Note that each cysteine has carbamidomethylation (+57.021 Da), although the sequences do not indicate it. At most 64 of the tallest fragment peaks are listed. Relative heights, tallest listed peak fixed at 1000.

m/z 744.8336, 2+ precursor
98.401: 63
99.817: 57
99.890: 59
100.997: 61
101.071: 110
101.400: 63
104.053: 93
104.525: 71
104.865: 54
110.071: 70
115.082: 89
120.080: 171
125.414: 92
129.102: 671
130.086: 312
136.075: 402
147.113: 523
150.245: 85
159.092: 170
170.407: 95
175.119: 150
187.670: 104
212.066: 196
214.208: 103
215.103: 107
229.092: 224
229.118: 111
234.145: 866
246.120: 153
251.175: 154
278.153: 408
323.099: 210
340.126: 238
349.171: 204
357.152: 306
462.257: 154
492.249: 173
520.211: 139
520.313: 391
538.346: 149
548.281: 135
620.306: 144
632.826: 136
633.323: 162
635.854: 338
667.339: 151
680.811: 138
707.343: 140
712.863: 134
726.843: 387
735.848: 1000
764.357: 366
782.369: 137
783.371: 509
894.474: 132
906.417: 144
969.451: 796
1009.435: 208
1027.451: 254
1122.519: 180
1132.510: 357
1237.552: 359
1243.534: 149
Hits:
- NNQYWYQE[Methyl]AMK (confidence 90%)
PTMs: methylation on E8 | Formula: C67H93N17O20S | Mass error: +1.5 ppm | Explained intensity: 41% | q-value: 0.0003 | Precursor neutral mass: 1487.653 Da
Fragment annotation:
  147.113 y1
  278.153 y2
  492.249 y4
  620.306 y5
  783.371 y6
  969.451 y7
  1132.510 y8
  229.092 b2
  357.152 b3
  520.211 b4
  129.102 y1-H2O
  130.086 y1-NH3
  1243.534 y9-NH3
  212.066 b2-NH3
  340.126 b3-NH3
  101.071 imm(Q)
  104.053 imm(M)
  136.075 imm(Y)
  159.092 imm(W)

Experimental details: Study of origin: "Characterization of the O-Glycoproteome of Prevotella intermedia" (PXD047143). The sample under study is from Prevotella intermedia ATCC 25611 = DSM 20706. Sample conditions: strain: ATCC 25611. Digested with trypsin. Data were collected on Orbitrap Fusion Lumos.